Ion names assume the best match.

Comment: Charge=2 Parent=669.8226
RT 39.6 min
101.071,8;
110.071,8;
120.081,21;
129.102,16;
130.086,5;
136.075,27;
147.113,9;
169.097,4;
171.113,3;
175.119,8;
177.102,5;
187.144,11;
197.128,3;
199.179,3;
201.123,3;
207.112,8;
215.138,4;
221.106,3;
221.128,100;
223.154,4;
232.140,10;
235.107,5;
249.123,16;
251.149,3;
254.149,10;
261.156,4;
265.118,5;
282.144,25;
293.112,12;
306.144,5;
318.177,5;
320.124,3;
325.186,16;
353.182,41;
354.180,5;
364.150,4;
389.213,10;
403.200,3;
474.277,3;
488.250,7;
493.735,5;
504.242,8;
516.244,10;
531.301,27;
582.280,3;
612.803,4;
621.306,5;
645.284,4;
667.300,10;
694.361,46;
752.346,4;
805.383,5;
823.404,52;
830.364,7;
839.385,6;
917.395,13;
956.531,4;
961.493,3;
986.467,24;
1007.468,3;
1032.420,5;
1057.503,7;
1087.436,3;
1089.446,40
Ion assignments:
175.12  y1
232.14  y2
474.28  y3
531.30  y4
694.36  y5
823.40  y6
986.47  y7
493.74  y7++
1057.50  y8
282.14  b3
353.18  b4
516.24  b5
645.28  b6
403.20  y6-H2O++
265.12  b3-NH3
254.15  a3
325.19  a4
488.25  a5
171.11  internal GI
207.11  internal AY-CO
235.11  internal AY
293.11  internal YE
364.15  internal AYE
101.07  Imm-Q
136.08  Imm-Y
Leading candidate: [-17.0265]-QGIAYEYGK[+114.0429]GR 99%
Modifications: cyclisation to pyroglutamate on the N-terminus and a diglycine remnant of ubiquitin on K9
Elemental formula: C59H87N17O19
Explained intensity: 49%
Protein: Trifunctional UDP-glucose 4,6-dehydratase/UDP-4-keto-6-deoxy-D-glucose 3,5-epimerase/UDP-4-keto-L-rhamnose-reductase RHM1 (RHM1, Q9SYM5)
Protein positions: 407-417
Organism: Arabidopsis thaliana
Residues whose order the peaks leave open: Q1-I3

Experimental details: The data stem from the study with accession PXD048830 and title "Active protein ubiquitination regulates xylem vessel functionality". The biological material was derived from Arabidopsis thaliana. Sample details: material: seedling; treatment: dexamethasone (DEX); dose: 10 uM; time: 6 h; medium: Murashige and Skoog medium; extract: ubiquitin remnant (K-ε-GG) peptide immunoprecipitation. The peptides result from digestion with trypsin. Fragmentation was carried out by HCD, with Q Exactive Plus as the instrument.